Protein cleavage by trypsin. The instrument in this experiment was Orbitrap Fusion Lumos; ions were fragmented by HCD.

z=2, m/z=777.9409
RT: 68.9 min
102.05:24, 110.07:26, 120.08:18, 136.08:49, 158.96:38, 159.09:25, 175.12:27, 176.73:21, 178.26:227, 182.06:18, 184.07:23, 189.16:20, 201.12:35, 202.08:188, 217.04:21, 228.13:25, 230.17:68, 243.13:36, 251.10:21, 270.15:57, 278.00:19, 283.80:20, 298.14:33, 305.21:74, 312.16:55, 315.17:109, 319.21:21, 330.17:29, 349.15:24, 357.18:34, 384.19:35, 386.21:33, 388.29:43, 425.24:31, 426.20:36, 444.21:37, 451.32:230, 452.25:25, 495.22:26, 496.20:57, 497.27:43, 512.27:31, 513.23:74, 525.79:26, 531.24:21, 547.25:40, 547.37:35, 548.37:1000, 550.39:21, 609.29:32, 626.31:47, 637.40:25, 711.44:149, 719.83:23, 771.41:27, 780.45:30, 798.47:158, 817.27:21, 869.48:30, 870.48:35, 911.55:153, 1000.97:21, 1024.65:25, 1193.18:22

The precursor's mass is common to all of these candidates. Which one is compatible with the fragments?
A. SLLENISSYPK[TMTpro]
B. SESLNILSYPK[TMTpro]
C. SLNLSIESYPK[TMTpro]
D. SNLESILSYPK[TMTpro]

SNLESILSYPK[TMTpro], labeled D. Ion types: b and y; matched: 5 for A, 7 for B, 6 for C and 9 for D.

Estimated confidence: secure
Identified fragments: 451.32 y1, 548.37 y2, 711.44 y3, 798.47 y4, 911.55 y5, 202.08 b2, 315.17 b3, 444.21 b4, 531.24 b5, 780.45 y4-H2O, 184.07 b2-H2O, 298.14 b3-NH3, 426.20 b4-H2O, 513.23 b5-H2O, 626.31 b6-H2O, 201.12 internal SI, 228.13 internal NL, 243.13 internal LE, 251.10 internal SY, 312.16 internal LES-H2O, 330.17 internal LES, 357.18 internal NLE, 102.05 immonium E, 136.08 immonium Y, 305.21 tag ion